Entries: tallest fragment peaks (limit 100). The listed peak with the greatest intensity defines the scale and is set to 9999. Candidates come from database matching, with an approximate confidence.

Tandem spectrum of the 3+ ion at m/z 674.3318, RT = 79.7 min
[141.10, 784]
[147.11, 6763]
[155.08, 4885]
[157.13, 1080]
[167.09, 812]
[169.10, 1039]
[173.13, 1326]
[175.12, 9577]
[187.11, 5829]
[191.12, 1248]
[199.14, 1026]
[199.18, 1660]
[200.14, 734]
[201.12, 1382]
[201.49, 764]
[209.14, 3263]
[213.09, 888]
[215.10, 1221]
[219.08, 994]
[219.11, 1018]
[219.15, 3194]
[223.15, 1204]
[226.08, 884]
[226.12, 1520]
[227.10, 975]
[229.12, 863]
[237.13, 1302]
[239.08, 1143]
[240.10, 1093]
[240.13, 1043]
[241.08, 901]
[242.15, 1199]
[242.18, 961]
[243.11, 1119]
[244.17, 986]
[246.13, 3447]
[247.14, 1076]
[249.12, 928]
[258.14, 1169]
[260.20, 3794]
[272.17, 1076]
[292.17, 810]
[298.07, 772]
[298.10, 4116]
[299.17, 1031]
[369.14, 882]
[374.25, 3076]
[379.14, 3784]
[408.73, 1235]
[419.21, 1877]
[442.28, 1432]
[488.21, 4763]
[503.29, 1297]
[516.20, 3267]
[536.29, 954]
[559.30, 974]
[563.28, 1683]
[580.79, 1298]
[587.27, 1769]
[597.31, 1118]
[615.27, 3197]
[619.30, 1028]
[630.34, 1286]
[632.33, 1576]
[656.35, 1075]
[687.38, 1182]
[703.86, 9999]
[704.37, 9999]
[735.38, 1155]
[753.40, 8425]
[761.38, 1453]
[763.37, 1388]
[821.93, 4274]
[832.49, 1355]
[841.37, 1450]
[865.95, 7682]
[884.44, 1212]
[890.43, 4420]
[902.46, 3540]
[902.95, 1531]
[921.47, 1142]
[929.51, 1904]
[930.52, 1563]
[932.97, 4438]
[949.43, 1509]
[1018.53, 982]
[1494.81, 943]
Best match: FAC[+57.0215]HVFVSQESMRPVAR
Confidence in the match: confident
Elemental formula: C88H137N27O24S2
Calculated mass: 2019.9771 Da
Precursor error: -1.8 ppm
Explained intensity: 34%
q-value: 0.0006
Organism: Mus musculus
Measured neutral mass: 2019.974 Da
Order taken from the database: F1-A2, F6-V7, S8-E10, S11-R13, P14-A16
Annotation:
ion	m/z
y1	175.12
a2	191.12
b2	219.11
int. AC[+57.0215]H	369.14
b3	379.14
y7++	408.73
y4	442.28
a4	488.21
b4	516.20
y10++	580.79
a5	587.27
b5	615.27
y12++	703.86
y12++ isotope	704.37
y13++	753.40
y14++	821.93

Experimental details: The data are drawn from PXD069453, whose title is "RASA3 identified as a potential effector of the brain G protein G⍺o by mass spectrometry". Organism: Mus musculus. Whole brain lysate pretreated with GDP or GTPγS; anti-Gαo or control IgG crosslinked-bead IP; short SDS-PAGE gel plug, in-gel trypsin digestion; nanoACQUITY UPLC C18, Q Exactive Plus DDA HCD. Conditions of this sample: material: whole brain lysate immunoprecipitate; treatment: anti-Gαo IP, GDP; dose: 100 µM nucleotide; extract: gel plug in-gel tryptic digest. Proteins were subjected to digestion with trypsin. The instrument in this experiment was Q Exactive Plus; ions were fragmented by HCD.